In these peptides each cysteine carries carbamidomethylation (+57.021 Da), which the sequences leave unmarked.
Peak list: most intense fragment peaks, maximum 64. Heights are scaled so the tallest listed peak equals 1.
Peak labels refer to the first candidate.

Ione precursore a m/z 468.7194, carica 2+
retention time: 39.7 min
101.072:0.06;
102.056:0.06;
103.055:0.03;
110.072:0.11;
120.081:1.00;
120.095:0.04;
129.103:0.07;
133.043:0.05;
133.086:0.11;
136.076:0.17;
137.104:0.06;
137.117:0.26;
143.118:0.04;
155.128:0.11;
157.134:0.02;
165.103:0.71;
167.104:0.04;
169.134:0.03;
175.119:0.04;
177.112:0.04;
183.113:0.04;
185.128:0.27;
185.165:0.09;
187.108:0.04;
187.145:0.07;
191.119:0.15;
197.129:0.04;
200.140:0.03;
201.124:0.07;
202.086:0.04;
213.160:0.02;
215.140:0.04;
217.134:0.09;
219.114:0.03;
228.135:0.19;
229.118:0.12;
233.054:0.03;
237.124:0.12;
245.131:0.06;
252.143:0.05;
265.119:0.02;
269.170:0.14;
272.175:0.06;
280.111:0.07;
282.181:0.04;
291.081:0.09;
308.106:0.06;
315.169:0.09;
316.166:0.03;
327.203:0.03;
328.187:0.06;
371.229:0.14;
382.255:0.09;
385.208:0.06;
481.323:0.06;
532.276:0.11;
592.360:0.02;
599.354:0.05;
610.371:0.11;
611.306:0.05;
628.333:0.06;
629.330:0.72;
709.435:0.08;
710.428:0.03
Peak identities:
ion	m/z
y1	185.128
y3	385.208
y4	532.276
y5	629.330
y5^2	315.169
b2	308.106
a2	280.111
internal-PFA	316.166
E immonium	102.056
F immonium	120.081
C(cam) immonium	133.043
ID: FCPFAER[+10.0083]
Assignment confidence: probable
Lower-ranked matches: none in contention
Modified residues: a heavy SILAC label on R7
Elemental formula: C36[13C]6H59N7[15N]4O11S
Error: +4.6 ppm
Matched intensity: 37%
Backbone bonds with an ion: 4 of 6
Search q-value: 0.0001
Order taken from the database: F1-C2, A5-E6

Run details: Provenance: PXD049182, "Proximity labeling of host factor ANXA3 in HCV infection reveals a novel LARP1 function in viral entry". Recorded for this sample: organism: Homo sapiens; hepatitis C virus; strain: Huh7.5; material: cell lysate streptavidin pull-down; extract: biotinylated proteins, streptavidin enrichment, in-gel trypsin digest. Digestion enzyme: trypsin. MS2 spectra: HCD, acquired on Q Exactive.